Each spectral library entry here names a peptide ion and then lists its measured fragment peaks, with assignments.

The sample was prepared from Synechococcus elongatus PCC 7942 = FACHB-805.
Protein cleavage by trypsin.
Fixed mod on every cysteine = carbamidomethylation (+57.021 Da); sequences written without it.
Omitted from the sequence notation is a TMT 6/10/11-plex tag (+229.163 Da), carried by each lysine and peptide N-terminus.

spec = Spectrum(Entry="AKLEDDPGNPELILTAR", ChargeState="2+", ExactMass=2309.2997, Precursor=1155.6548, mass_to_charge=[155.13, 158.09, 173.15, 175.12, 186.15, 211.91, 211.92, 227.10, 230.17, 246.16, 248.18, 273.21, 301.21, 302.43, 340.19, 347.20, 460.29, 565.83, 608.30, 630.47, 658.47, 666.70, 685.89, 686.46, 699.89, 721.39, 743.55, 762.90, 771.55, 812.93, 834.47, 860.96, 869.48, 872.59, 900.59, 901.49, 912.55, 926.02, 1005.56, 1009.57, 1015.62, 1058.66, 1078.10, 1130.65, 1133.64, 1138.09, 1146.65, 1180.67, 1295.70, 1398.77, 1410.72, 1539.77, 1596.87, 1624.87, 1652.85, 1693.71, 1737.94, 1848.88, 2081.16, 2135.19, 2136.18, 2152.19, 2153.19, 2357.15], h=[22, 17, 19, 104, 17, 147, 146, 24, 178, 24, 50, 22, 39, 42, 43, 20, 25, 83, 22, 45, 147, 17, 17, 78, 72, 28, 23, 16, 56, 119, 17, 18, 55, 16, 50, 17, 80, 31, 35, 28, 223, 30, 16, 577, 39, 17, 25, 1000, 140, 84, 25, 41, 17, 18, 30, 16, 16, 18, 18, 17, 27, 80, 137, 17], label=["", "y1-NH3", "", "y1", "", "", "", "internal PE", "intact tag", "y2", "", "a1", "b1", "", "internal PEL", "y3", "y4", "", "internal PGNPEL", "a2", "b2", "", "", "y6", "b9++", "", "a3", "", "b3", "b11++", "", "b12-NH3++", "b12++", "a4", "b4", "", "y8", "b13++", "y16++", "y9-NH3", "b5", "", "", "b6", "", "", "precursor-H2O++", "y11", "y12", "b9", "y13", "y14", "a11", "b11", "y15", "", "b12", "", "", "", "b16", "", "", ""])
Confidence: 99%

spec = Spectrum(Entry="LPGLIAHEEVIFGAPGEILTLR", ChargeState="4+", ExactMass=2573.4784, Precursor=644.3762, mass_to_charge=[110.07, 120.08, 136.08, 155.08, 158.09, 175.12, 187.14, 199.18, 205.10, 209.10, 215.14, 230.17, 243.13, 248.18, 256.13, 267.11, 271.18, 284.12, 288.20, 300.16, 315.26, 338.15, 343.25, 358.16, 362.25, 369.21, 372.22, 376.28, 378.14, 389.25, 396.15, 397.21, 409.23, 449.77, 452.30, 466.30, 467.19, 497.33, 502.33, 513.36, 516.82, 523.30, 530.82, 581.35, 594.84, 595.34, 610.41, 615.42, 621.88, 630.88, 635.87, 701.42, 723.50, 744.46, 783.47, 794.53, 801.48, 803.47, 847.43, 871.52, 898.54, 931.59, 946.50, 1026.60], h=[283, 343, 25, 161, 30, 141, 35, 22, 30, 27, 39, 127, 21, 51, 40, 39, 34, 200, 31, 33, 48, 27, 150, 20, 25, 48, 28, 33, 27, 101, 41, 67, 25, 144, 41, 210, 28, 20, 194, 26, 60, 19, 380, 129, 33, 1000, 129, 175, 24, 151, 25, 121, 151, 117, 27, 328, 406, 22, 31, 36, 340, 29, 22, 38], label=["immonium H", "immonium F", "", "internal PG", "y1-NH3", "y1", "internal LT-CO", "", "internal FG", "internal AH", "internal LT", "intact tag", "internal EI", "", "", "internal HE", "y2-NH3", "internal PGE", "y2", "internal GEI", "a1", "internal AHE", "b1", "internal EEV", "", "", "y3-NH3", "", "internal HEE-H2O", "y3", "internal HEE", "internal PGEI", "", "y8++", "", "b7++", "internal AHEE", "b3", "y4", "", "", "", "b8++", "", "", "b9++", "b4", "y5", "", "", "b10-H2O++", "b11++", "b5", "y6", "y7-H2O", "b6", "y7", "b13++", "", "", "y8", "b7", "", "y10"])
Confidence: 99%

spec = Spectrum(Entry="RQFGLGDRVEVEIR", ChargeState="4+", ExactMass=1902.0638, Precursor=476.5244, mass_to_charge=[110.07, 112.09, 115.09, 116.07, 120.08, 158.09, 173.15, 175.12, 193.64, 213.06, 229.15, 230.17, 243.67, 244.15, 245.18, 246.17, 247.18, 247.20, 248.18, 271.18, 288.20, 343.25, 345.22, 346.18, 353.20, 359.19, 361.20, 361.26, 369.24, 376.28, 386.27, 387.22, 402.26, 417.24, 444.29, 447.36, 450.77, 453.93, 458.27, 458.32, 463.26, 486.95, 496.29, 497.30, 502.28, 510.79, 516.31, 529.97, 536.79, 539.30, 557.82, 571.82, 582.99, 583.66, 593.33, 607.35, 621.35, 621.84, 627.35, 645.36, 685.87, 695.38, 701.39, 744.43], h=[60, 57, 38, 36, 207, 76, 31, 276, 40, 129, 39, 374, 36, 27, 83, 118, 31, 125, 1000, 45, 263, 44, 66, 77, 26, 61, 53, 43, 39, 26, 36, 38, 52, 50, 27, 60, 64, 51, 317, 35, 133, 32, 35, 96, 164, 70, 78, 100, 145, 83, 39, 91, 50, 42, 53, 30, 30, 109, 35, 74, 55, 40, 48, 54], label=["", "immonium R-NH3", "", "", "immonium F", "y1-NH3", "", "y1", "b1++", "", "", "intact tag", "", "", "", "", "", "", "", "y2-NH3", "y2", "", "", "", "", "", "", "", "", "", "b1", "b8+++", "", "y3", "", "", "y7++", "", "", "", "b10+++", "", "b11+++", "b2-NH3", "b7++", "", "y4", "", "y9++", "b12+++", "", "b8-NH3++", "", "", "y10++", "", "b9-NH3++", "y11++", "y5-H2O", "y5", "b10-NH3++", "y12++", "b4-NH3", "y6"])
Confidence: 99%

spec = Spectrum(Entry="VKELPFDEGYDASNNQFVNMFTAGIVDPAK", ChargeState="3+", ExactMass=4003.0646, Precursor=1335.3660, mass_to_charge=[120.08, 230.17, 243.11, 248.18, 301.24, 329.24, 361.19, 376.28, 408.27, 447.31, 464.82, 526.36, 543.36, 544.37, 644.39, 659.39, 686.50, 708.91, 709.41, 737.42, 737.92, 758.46, 787.54, 815.54, 818.95, 871.55, 876.47, 876.97, 900.63, 911.98, 928.57, 928.62, 955.50, 956.00, 999.60, 1012.53, 1069.54, 1070.05, 1078.06, 1078.56, 1100.65, 1111.57, 1120.08, 1125.06, 1133.57, 1134.08, 1172.74, 1185.10, 1198.60, 1207.61, 1247.72, 1287.77, 1314.17, 1378.77, 1416.81, 1473.84, 1492.80, 1493.81, 1591.88, 1636.90, 1751.93, 1822.97, 1823.97, 2025.05], h=[29, 148, 24, 17, 16, 31, 17, 187, 35, 31, 39, 18, 24, 1000, 113, 137, 45, 23, 25, 29, 29, 105, 21, 133, 23, 23, 109, 129, 46, 41, 98, 170, 23, 30, 69, 27, 42, 70, 20, 47, 72, 19, 20, 31, 35, 76, 30, 30, 19, 30, 52, 128, 22, 22, 36, 26, 39, 40, 21, 27, 62, 21, 26, 18], label=["immonium F", "intact tag", "internal NQ", "", "a1", "b1", "internal FVN", "y1", "b3++", "y2", "b4++", "y3-H2O", "", "y3", "b7++", "y4", "b2", "b8++", "b8++ iso1", "b9++", "b9++ iso1", "y5", "a3", "b3", "b10++", "y6", "b11++", "b11++ iso1", "a4", "b12++", "y7", "b4", "b13++", "b13++ iso1", "y8", "b14++", "b15++", "b15++ iso1", "", "", "y9", "", "", "b16-NH3++", "b16++", "b16++ iso1", "b6", "", "b17-NH3++", "", "y10", "b7", "", "y11", "b8", "b9", "y12", "y12 iso1", "y13", "b10", "b11", "b12", "b12 iso1", ""])
Confidence: 99%

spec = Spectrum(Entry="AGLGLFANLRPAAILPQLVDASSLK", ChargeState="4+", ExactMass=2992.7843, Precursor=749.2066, mass_to_charge=[110.07, 115.09, 120.08, 136.08, 175.12, 185.16, 198.12, 215.10, 226.12, 230.17, 240.13, 248.18, 273.21, 301.21, 339.20, 376.28, 471.31, 489.36, 491.30, 505.30, 528.33, 553.30, 576.39, 601.37, 609.80, 621.88, 638.37, 641.42, 652.37, 660.33, 663.42, 674.32, 705.93, 723.40, 727.45, 734.46, 741.44, 743.72, 783.99, 788.48, 797.49, 797.99, 813.50, 823.90, 824.45, 831.48, 840.53, 849.49, 854.53, 859.42, 900.52, 903.05, 911.57, 915.96, 948.56, 953.09, 967.08, 1009.50, 1023.62, 1029.56, 1037.02, 1045.51, 1061.64, 1225.73], h=[40, 187, 120, 71, 257, 34, 88, 37, 474, 345, 40, 84, 34, 47, 157, 516, 45, 268, 33, 35, 38, 58, 250, 191, 138, 72, 35, 63, 45, 31, 318, 37, 33, 40, 79, 178, 424, 72, 275, 35, 92, 850, 31, 244, 42, 33, 213, 309, 1000, 90, 38, 32, 31, 66, 99, 114, 345, 39, 34, 60, 68, 215, 38, 35], label=["", "", "immonium F", "", "", "", "internal PQ-CO", "internal VD", "internal PQ", "intact tag", "internal PAA", "", "a1", "b1", "internal LPQ", "y1", "b3", "y2", "", "", "b4", "internal PQLVD", "y3", "", "", "b10++", "", "b5", "", "", "y4", "", "b12++", "", "", "y5", "b13++", "", "", "b6", "", "b14++", "", "", "", "y6-H2O", "", "y6", "b15++", "", "", "b16++", "", "", "y7", "", "b17++", "", "b18++", "", "", "", "y8", "b10-NH3"])
Confidence: 99%